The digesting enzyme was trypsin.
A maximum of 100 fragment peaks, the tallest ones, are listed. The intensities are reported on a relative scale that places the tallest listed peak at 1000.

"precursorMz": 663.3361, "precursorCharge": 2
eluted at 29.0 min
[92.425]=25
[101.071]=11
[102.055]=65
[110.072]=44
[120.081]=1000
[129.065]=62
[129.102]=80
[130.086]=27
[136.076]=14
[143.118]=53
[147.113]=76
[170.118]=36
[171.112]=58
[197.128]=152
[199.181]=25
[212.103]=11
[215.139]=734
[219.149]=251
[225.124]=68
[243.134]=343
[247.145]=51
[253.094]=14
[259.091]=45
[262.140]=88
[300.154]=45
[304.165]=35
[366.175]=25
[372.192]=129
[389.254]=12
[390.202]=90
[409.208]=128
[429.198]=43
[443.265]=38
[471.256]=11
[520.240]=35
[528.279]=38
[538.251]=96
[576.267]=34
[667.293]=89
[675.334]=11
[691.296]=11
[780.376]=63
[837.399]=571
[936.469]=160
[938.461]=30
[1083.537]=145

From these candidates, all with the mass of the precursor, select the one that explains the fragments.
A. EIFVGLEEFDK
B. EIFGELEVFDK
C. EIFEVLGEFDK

A, that is, EIFVGLEEFDK. Matched fragment ions of the b and y series: 11 for A, 8 for B and 8 for C.

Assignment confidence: firm, 99%
Fragment matches:
- 102.055: a1
- 120.081: imm(F)
- 129.102: y1-H2O
- 130.086: y1-NH3
- 143.118: internal-GL-CO
- 147.113: y1
- 171.112: internal-GL
- 215.139: a2
- 219.149: internal-FV-CO
- 225.124: b2-H2O
- 243.134: b2
- 247.145: internal-FV
- 259.091: internal-EE
- 262.140: y2
- 300.154: internal-GLE
- 304.165: internal-FVG
- 372.192: b3-H2O
- 390.202: b3
- 409.208: y3
- 429.198: internal-GLEE
- 471.256: b4-H2O
- 520.240: y4-H2O
- 528.279: b5-H2O
- 538.251: y4
- 667.293: y5
- 780.376: y6
- 837.399: y7
- 936.469: y8
- 1083.537: y9